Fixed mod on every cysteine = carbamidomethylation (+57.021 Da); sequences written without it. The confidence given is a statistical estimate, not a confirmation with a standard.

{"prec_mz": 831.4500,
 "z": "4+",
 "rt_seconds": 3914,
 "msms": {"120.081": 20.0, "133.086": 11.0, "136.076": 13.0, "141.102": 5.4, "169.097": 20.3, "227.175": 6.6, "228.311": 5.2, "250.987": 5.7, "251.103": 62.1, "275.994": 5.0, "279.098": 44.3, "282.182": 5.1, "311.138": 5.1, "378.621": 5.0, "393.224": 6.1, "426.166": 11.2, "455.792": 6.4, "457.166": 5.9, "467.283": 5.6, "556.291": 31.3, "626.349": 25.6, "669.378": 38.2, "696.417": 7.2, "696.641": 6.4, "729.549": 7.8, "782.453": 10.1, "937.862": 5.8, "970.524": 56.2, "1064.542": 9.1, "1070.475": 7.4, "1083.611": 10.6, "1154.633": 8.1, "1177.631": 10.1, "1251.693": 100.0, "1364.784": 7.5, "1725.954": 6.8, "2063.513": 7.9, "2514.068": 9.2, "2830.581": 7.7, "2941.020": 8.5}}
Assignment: DYFSPELLVLYFASSLIIPAIGMIIYFAR [90%]
Formula: C163H244N32O40S
Monoisotopic mass: 3321.7763 Da
Intensity explained: 80%
Peaks accounted for: 393.224 -> y3, 556.291 -> y4, 669.378 -> y5, 782.453 -> y6, 970.524 -> y8, 1083.611 -> y9, 1154.633 -> y10, 1251.693 -> y11, 626.349 -> y11^2+, 1364.784 -> y12, 279.098 -> b2, 426.166 -> b3, 1064.542 -> b9, 1177.631 -> b10, 251.103 -> a2, 141.102 -> PA-28 internal, 169.097 -> PA internal, 227.175 -> LL internal, 282.182 -> IPA internal, 311.138 -> YF internal, 120.081 -> imm F, 136.076 -> imm Y

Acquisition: Material from Homo sapiens was analysed. Protein cleavage by trypsin. Spectra were acquired by HCD fragmentation.